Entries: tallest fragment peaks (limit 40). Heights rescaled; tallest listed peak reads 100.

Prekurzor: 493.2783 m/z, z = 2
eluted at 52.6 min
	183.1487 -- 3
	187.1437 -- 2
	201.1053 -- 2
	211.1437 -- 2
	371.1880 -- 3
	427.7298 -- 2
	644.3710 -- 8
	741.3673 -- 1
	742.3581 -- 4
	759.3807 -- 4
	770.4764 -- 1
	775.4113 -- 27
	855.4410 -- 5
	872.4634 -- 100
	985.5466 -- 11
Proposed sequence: LPMERINL
Estimated confidence: 0.95
Error: -0.6 ppm
Share of listed intensity explained: 90%
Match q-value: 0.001
Taxon: Homo sapiens
Neutral mass: 984.542 Da
Annotation:
* 872.4634 = y_7
* 775.4113 = y_6
* 985.5466 = p
* 644.3710 = y_5
* 855.4410 = y_7-NH3
* 183.1487 = a_2
* 211.1437 = b_2
* 427.7298 = b_7^2
* 741.3673 = int PMERIN

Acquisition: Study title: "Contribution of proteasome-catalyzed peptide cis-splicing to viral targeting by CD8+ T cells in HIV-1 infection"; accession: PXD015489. Sample source (organism): Homo sapiens. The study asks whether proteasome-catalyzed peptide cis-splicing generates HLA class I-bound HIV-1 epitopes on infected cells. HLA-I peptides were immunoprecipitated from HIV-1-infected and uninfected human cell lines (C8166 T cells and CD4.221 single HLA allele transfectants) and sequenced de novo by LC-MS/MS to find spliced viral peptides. Conditions of this sample: strain: C8166; material: T cell line cells; treatment: HIV-1 IIIB infection; extract: HLA class I-bound peptides (W6/32 immunoprecipitation). Which protease was used? None; the peptides were measured undigested. Instrument of acquisition: Orbitrap Fusion Lumos.